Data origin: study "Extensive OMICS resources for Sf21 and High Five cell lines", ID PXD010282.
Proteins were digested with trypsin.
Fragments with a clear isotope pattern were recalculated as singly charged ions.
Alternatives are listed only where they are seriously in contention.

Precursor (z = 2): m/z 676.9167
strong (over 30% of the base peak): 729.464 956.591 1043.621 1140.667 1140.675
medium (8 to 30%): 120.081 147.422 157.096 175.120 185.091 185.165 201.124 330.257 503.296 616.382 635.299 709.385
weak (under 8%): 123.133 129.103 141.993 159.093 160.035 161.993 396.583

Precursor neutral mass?
Evaluating 2 × (m/z − 1.00728) gives 1351.819 Da.

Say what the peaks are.
y1 at 175.120, y4 at 503.296, y5 at 616.382, y6 at 729.464, y9 at 956.591, y10 at 1043.621, y11 at 1140.675, a2 at 185.165, internal PS-CO at 157.096, internal PS at 185.091

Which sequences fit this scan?
VLPSGGLLITNLR, 0.99

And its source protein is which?
Neural/ectodermal development factor IMP-L2-like (LOC113505608, A0A7E5WV81, Trichoplusia ni), residues 216 to 228.

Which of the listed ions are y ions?
y1, y4, y5, y6, y9, y10 and y11.

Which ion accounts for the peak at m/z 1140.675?
m/z 1140.675 represents y11, namely the last 11 residues (PSGGLLITNLR), charge 1+.

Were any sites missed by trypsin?
No missed cleavages.